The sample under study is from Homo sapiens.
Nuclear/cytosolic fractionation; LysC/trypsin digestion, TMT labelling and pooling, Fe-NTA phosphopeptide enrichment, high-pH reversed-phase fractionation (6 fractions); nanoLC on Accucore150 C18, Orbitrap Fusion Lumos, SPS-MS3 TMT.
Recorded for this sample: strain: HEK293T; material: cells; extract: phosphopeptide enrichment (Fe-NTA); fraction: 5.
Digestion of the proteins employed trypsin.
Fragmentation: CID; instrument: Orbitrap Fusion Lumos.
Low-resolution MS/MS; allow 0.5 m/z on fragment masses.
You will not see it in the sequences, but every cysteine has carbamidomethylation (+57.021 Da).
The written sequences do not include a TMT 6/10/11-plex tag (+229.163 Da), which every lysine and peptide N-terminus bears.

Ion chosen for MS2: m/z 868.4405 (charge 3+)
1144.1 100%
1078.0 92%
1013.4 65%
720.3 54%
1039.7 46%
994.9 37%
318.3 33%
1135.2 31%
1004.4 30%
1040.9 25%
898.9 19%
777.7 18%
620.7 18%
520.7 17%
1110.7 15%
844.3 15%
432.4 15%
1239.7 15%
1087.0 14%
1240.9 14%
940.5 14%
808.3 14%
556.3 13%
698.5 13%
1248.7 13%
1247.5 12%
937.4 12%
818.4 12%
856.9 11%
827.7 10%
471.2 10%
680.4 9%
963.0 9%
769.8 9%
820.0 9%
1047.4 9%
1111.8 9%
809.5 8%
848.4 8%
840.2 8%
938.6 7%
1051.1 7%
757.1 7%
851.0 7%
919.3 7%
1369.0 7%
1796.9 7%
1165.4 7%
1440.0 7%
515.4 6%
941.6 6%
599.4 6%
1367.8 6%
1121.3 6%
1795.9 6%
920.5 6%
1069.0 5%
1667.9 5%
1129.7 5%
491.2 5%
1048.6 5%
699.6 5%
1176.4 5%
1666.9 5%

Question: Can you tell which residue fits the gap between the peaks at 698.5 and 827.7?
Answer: Gap: 129.2 | Match: glutamate (E) | Residue mass: 129.0

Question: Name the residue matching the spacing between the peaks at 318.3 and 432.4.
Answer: The difference is 114.1, which corresponds to asparagine (N), residue mass 114.0.

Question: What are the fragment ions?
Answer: 318.3 -> y3; 432.4 -> y4; 680.4 -> y6; 808.3 -> y7; 937.4 -> y8; 1165.4 -> y10; 599.4 -> b3; 698.5 -> b4; 827.7 -> b5; 940.5 -> b6; 1039.7 -> b7; 1110.7 -> b8; 1239.7 -> b9; 1367.8 -> b10; 720.3 -> b11++; 777.7 -> b12++; 1666.9 -> b13; 1795.9 -> b14; 898.9 -> b14++; 963.0 -> b15++; 1013.4 -> b16++; 1087.0 -> b17++; 1144.1 -> b18++; 919.3 -> y8-H2O; 1078.0 -> b17-H2O++; 699.6 -> b4 isotope; 938.6 -> y8 isotope; 941.6 -> b6 isotope; 1111.8 -> b8 isotope; 1240.9 -> b9 isotope; 1667.9 -> b13 isotope; 1796.9 -> b14 isotope

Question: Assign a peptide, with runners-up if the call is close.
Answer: {"QQLVELVAEQADLEQTFNPSD": "99%"}

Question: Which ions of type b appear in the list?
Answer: b3, b4, b5, b6, b7, b8, b9, b10, b11, b12, b13, b14, b15, b16, b17 and b18.